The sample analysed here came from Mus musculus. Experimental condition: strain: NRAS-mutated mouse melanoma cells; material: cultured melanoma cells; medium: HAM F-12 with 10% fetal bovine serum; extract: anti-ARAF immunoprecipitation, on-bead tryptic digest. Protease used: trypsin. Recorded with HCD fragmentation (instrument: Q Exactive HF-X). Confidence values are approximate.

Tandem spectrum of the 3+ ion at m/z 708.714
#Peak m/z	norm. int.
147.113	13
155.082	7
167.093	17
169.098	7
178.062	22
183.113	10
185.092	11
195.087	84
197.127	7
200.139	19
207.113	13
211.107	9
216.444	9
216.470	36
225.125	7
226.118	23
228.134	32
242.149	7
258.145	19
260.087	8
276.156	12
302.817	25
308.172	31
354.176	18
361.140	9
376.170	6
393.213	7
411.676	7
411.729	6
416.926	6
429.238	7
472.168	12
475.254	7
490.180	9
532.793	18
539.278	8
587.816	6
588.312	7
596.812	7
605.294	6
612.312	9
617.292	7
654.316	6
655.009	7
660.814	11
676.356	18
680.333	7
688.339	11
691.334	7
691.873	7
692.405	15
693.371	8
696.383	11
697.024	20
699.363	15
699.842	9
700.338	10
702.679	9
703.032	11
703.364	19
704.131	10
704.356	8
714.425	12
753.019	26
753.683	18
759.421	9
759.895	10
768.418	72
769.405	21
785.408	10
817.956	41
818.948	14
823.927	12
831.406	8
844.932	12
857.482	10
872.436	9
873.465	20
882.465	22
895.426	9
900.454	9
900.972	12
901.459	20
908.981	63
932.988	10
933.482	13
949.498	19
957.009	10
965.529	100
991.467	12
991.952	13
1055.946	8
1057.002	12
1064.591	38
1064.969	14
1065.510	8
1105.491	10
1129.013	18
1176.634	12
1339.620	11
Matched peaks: 147.113 y1 +K; 949.498 y7; 475.254 y7^2+; 1176.634 y9 +QV; 759.421 y12^2+ +RAN; 823.927 y13^2+ +E; 873.465 y14^2+ +V; 908.981 y15^2+ +A; 965.529 y16^2+ +L; 195.087 b2 +GH; 308.172 b3 +L; 588.312 b11^2+; 957.009 y16-NH3^2+; 167.093 a2; 703.032 prec-NH3^3+; 703.364 prec-NH3^3+ 13C
Peptide: GHLAVERANQVEEFLQRK
Estimated confidence: fairly high
Mods: none | Elemental formula: C92H150N30O28 | Theoretical neutral mass: 2123.1236 Da | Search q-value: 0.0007 | Source protein: Serine/threonine-protein kinase Nek1 (Nek1, P51954) | Residues: 479-496 | Protein's organism: Mus musculus | Order taken from the database: G1-H2, R7-N9, Q10-V11, E12-R17